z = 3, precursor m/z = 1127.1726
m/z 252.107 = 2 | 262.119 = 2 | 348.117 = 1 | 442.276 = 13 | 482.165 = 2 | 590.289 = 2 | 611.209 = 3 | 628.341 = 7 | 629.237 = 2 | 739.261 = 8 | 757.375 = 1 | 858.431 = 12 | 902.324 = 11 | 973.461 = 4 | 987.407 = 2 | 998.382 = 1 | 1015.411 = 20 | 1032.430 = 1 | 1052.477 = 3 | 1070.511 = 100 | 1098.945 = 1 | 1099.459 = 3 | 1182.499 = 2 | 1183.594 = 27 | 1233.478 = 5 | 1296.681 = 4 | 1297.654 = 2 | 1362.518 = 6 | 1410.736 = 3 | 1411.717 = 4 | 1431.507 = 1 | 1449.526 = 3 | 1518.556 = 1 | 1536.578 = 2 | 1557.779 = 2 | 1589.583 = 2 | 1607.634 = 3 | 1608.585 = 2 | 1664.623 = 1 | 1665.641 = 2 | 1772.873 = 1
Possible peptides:
- HNDDEQYIW[Dioxidation]ESSAGGTFNIIPDTEGEPLGR	90%
Elemental formula: C145H211N39O55; Theoretical neutral mass: 3378.4913 Da; Precursor error: +1.4 ppm; Bonds covered: 21 of 29; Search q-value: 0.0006; Protein: Histidine kinase/HSP90-like ATPase domain-containing protein (SMACR_04445, A0A8S8ZWW4); Taxon: Sordaria macrospora; Neutral mass: 3378.496 Da; Residues whose order the peaks leave open: H1-N2, G15-T16, G25-E26, P27-R30
Ion assignments: 442.276 = y4; 628.341 = y6; 757.375 = y7; 858.431 = y8; 973.461 = y9; 1070.511 = y10; 1183.594 = y11; 1296.681 = y12; 1410.736 = y13; 1557.779 = y14; 1772.873 = y17; 252.107 = b2; 482.165 = b4; 611.209 = b5; 739.261 = b6; 902.324 = b7; 1015.411 = b8; 1233.478 = b9; 1362.518 = b10; 1536.578 = b12; 1607.634 = b13; 1664.623 = b14; 1098.945 = b19^2; 998.382 = b8-NH3; 1518.556 = b12-H2O; 1589.583 = b13-H2O; 262.119 = internal-FN; 348.117 = internal-W[Dioxidation]E; 629.237 = internal-PDTEGE; 1665.641 = b14 M+1

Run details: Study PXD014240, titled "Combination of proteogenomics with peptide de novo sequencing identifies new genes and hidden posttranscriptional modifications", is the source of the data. Sample: Sordaria macrospora. The sample: strain: R19027 (wild type); genotype: wild type; genome: PRJNA391581; material: mycelium; time: 7 days; medium: BMM liquid medium; method: trypsin digestion, pH 8. Digestion enzyme: trypsin.